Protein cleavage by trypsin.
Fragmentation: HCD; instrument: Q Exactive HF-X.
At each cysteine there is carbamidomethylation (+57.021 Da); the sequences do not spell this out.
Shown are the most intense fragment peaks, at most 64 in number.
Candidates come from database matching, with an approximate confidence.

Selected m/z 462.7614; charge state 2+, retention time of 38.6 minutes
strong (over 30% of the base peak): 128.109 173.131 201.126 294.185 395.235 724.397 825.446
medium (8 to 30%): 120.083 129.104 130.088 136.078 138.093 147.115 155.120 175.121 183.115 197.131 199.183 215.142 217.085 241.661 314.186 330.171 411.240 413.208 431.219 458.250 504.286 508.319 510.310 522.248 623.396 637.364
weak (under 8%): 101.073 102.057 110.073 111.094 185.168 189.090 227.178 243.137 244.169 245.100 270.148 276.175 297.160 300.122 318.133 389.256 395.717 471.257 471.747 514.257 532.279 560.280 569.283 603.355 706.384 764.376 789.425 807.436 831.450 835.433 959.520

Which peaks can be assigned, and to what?
147.115 (y1), 294.185 (y2), 395.235 (y3), 508.319 (y4), 637.364 (y5), 724.397 (y6), 825.446 (y7), 201.126 (b2), 129.104 (y1-H2O), 130.088 (y1-NH3), 276.175 (y2-H2O), 706.384 (y6-H2O), 807.436 (y7-H2O), 183.115 (b2-H2O), 270.148 (b3-H2O), 173.131 (a2), 189.090 (internal TS), 197.131 (internal LT-H2O), 215.142 (internal LT), 217.085 (internal SE), 243.137 (internal EL), 300.122 (internal TSE-H2O), 318.133 (internal TSE), 330.171 (internal SEL), 431.219 (internal TSEL), 102.057 (imm(E)), 120.083 (imm(F))

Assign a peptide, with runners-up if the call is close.
VTSELTFK
Reliability: 99%
Apparently also in the isolation window: KANPVILEPM(ox)MK/3 at m/z 462.93, with 314.186 (b3), 411.240 (b4), 510.310 (b5), 522.248 (y4), 623.396 (b6), 764.376 (y6)